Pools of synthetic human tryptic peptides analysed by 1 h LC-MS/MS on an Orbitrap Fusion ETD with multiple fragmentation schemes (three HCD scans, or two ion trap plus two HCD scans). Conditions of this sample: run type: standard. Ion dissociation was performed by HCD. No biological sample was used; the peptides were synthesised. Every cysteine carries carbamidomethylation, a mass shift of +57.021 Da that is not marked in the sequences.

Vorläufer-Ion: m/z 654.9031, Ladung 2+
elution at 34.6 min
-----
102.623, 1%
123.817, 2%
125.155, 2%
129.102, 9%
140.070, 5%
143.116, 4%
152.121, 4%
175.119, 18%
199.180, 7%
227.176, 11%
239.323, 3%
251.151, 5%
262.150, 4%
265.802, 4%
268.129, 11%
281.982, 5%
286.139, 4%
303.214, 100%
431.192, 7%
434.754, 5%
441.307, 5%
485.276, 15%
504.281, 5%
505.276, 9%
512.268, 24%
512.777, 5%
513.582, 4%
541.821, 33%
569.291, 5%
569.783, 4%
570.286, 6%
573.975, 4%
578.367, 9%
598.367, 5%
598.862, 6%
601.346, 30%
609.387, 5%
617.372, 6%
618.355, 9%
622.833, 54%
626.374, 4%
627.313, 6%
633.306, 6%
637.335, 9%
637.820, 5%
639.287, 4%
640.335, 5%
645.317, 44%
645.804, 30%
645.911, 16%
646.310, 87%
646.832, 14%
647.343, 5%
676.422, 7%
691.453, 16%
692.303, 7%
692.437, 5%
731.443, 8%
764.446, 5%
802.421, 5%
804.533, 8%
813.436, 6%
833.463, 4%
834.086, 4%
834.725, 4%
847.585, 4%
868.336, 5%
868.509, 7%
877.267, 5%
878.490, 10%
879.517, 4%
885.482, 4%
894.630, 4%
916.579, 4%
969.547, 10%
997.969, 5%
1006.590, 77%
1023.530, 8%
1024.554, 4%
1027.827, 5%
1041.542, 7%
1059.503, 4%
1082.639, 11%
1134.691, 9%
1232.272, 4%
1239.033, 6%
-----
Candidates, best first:
- IILTHLLSDKR (99%)
Theoretical neutral mass: 1307.7925 Da; Mass error: -0.7 ppm; Intensity explained: 39%; Backbone bonds with an ion: 9 of 10; Residues whose order the peaks leave open: S8-D9
Interpreted peaks: y1 175.12, a2 199.18, b2 227.18, int HL 251.15, y2 303.21, y7 2+ 434.75, b4 441.31, y8 2+ 485.28, y4 505.28, y9 2+ 541.82, b5 578.37, y10 2+ 598.37, y5 618.36, b6 691.45, y6 731.44, b7 804.53, y7 868.51, y8 969.55, b9 1006.59, y9 1082.64, b10 1134.69